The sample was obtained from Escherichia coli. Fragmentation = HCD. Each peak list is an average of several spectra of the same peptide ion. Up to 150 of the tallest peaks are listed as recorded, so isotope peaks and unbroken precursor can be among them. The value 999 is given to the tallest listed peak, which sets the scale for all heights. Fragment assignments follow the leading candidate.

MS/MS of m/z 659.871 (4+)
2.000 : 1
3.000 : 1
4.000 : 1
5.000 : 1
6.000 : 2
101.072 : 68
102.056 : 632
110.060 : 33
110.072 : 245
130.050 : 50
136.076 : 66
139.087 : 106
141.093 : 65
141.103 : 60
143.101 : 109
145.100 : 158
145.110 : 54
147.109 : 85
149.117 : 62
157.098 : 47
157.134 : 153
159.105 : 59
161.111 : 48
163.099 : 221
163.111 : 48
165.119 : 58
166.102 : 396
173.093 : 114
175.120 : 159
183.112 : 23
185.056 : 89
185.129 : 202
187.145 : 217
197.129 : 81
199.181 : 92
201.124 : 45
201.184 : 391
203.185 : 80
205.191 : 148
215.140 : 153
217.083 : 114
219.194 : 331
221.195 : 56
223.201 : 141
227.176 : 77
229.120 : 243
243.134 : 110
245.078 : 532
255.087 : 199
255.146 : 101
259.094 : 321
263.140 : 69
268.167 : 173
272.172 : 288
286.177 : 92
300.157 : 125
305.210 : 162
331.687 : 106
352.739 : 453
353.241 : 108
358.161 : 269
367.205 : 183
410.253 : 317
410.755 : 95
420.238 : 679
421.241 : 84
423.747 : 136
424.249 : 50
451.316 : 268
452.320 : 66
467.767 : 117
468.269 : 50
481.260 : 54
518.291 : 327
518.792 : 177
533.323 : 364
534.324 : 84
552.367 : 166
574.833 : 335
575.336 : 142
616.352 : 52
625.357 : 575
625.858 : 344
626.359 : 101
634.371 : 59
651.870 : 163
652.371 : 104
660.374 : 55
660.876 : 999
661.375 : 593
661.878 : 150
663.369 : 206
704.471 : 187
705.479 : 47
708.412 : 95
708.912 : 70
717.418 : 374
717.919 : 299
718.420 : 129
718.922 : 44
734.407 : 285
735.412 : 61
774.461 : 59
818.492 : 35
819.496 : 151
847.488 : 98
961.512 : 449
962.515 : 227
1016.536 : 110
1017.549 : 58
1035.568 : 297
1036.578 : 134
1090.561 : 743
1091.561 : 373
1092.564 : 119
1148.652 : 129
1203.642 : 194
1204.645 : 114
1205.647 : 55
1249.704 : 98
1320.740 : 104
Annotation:
102.056 → immonium E
145.100 → AT-CO internal
157.134 → AL-CO internal
173.093 → AT internal
175.120 → y1
185.129 → AL internal
187.145 → TL-CO internal
197.129 → TL-H2O internal
199.181 → LL-CO internal
201.124 → LD-CO internal
215.140 → TL internal
217.083 → TD internal
227.176 → LL internal
229.120 → LD internal
243.134 → IE internal
245.078 → DE internal
255.146 → y2-NH3
268.167 → LAT-H2O internal
272.172 → y2
286.177 → LAT internal
300.157 → ALD internal
305.210 → whole tag
352.739 → y3^2
353.241 → y3^2 M+1
358.161 → LDE internal
410.253 → y4^2
410.755 → y4^2 M+1
420.238 → b1
421.241 → b1 M+1
467.767 → y5^2
468.269 → y5^2 M+1
518.291 → y6^2
518.792 → y6^2 M+1
533.323 → b2
534.324 → b2 M+1
574.833 → y7^2
575.336 → y7^2 M+1
616.352 → y8-H2O^2
625.357 → y8^2
625.858 → y8^2 M+1
626.359 → y8^2 M+2
634.371 → a3
651.870 → y9-H2O^2
652.371 → y9-H2O^2 M+1
663.369 → DDK[+304.2054] internal
704.471 → y3
705.479 → y3 M+1
708.412 → y10-H2O^2
708.912 → y10-H2O^2 M+1
717.418 → y10^2
717.919 → y10^2 M+1
718.420 → y10^2 M+2
718.922 → y10^2 M+3
819.496 → y4
961.512 → b6
962.515 → b6 M+1
1035.568 → y6
1036.578 → y6 M+1
1090.561 → b7
1091.561 → b7 M+1
1092.564 → b7 M+2
1148.652 → y7
1203.642 → b8
1204.645 → b8 M+1
1205.647 → b8 M+2
1249.704 → y8
1320.740 → y9
ID: [+304.2054]-DIEALDELLATLTDDK[+304.2054]PR (99%)
Modifications: an iTRAQ 8-plex tag on the N-terminus and an iTRAQ 8-plex tag on K16
Formula: C101[13C]14H194N28[15N]2O39
Bond coverage: 14 of 17
Source protein: 7-carboxy-7-deazaguanine synthase (queE, P64554)
Protein positions: 167-184
Order not shown by the fragments: E3-D6